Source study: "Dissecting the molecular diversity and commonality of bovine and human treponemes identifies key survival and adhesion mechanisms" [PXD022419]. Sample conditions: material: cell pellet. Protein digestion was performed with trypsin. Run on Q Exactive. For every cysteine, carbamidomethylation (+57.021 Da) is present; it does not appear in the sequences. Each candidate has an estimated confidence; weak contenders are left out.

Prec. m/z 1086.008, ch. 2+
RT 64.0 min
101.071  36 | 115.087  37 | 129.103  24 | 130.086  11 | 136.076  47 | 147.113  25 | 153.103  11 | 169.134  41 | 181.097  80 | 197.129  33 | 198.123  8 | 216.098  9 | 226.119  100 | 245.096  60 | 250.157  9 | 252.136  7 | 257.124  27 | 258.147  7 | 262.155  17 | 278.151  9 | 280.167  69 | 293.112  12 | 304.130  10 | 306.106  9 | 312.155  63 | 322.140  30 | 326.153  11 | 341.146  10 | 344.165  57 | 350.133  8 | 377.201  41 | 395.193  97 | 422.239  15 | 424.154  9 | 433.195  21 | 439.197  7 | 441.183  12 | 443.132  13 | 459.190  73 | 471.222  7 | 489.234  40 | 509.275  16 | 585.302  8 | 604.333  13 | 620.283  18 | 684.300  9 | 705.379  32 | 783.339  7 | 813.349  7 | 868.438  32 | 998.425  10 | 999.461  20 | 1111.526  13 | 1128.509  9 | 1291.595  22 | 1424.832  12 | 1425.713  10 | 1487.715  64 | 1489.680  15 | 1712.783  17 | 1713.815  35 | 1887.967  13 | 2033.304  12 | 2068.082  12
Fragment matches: 147.11 [y1+], 377.20 [y3+], 604.33 [y5+], 705.38 [y6+], 868.44 [y7+], 1128.51 [y9+], 1291.60 [y10+], 1487.72 [y12+], 245.10 [b2+], 344.17 [b3+], 459.19 [b4+], 684.30 [b6+], 129.10 [y1-H2O+], 130.09 [y1-NH3+], 258.15 [y2-H2O+], 181.10 [b2-CH4SO+], 280.17 [b3-CH4SO+], 326.15 [b3-H2O+], 395.19 [b4-CH4SO+], 441.18 [b4-H2O+], 312.16 [internal PVD], 341.15 [internal DPQ], 422.24 [internal PQPV], 424.15 [internal YEM], 489.23 [internal PVYE], 585.30 [internal PQPVY], 783.34 [internal PVYEMY], 101.07 [immonium Q], 136.08 [immonium Y]
Top hit: M[+15.9949]PVDPQPVYEMYTNLTEK
Assignment confidence: 0.99
Modified residues: oxidation on M1; Intensity explained: 61%; Source protein: Outer membrane protein beta-barrel domain-containing protein (FUT82_05695, A0AAE6M798); Neutral mass: 2170.001 Da; Residues the ladder does not order: M1-P2, P5-Q6, P7-V8, E10-M11, N14-L15, T16-E17